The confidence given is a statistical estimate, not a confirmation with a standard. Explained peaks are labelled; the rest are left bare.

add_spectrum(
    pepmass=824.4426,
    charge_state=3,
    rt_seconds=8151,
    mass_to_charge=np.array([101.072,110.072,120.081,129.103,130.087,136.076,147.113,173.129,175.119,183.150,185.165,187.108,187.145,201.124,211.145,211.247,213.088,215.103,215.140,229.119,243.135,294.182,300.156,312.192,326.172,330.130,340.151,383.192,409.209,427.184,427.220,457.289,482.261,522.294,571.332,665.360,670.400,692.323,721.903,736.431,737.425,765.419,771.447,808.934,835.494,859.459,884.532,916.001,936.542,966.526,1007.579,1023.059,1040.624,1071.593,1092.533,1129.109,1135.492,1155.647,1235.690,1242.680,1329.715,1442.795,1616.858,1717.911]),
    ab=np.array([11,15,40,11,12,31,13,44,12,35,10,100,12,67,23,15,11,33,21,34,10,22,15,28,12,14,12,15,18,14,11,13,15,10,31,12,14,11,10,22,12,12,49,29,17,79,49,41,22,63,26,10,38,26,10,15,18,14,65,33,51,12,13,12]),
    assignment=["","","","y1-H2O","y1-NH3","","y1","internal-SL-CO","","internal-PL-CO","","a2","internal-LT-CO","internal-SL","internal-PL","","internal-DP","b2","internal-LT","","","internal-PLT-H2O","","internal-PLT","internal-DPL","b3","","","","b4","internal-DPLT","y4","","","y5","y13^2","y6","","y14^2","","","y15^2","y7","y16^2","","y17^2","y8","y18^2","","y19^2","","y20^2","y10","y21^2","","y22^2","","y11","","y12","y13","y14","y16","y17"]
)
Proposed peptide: DVDPLTITSSLSSDGVLTVNGPRK
Probability: 99%
Chemical formula: C105H179N29O39 | Calculated mass: 2470.2915 Da | Error: +5.9 ppm | Share of listed intensity explained: 70% | Bond coverage: 19 of 23 | Source protein: Alpha-crystallin B chain (CRYAB, P02511) | Species: Homo sapiens

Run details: Organism(s): Homo sapiens. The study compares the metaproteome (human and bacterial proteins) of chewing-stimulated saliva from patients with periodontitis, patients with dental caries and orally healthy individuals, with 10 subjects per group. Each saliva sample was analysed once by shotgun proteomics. Experimental condition: material: stimulated saliva; extract: LysC and trypsin digest; method: nano-LC C18 reversed phase, Q Exactive HF, top12 DDA HCD. Method used for fragmentation: HCD.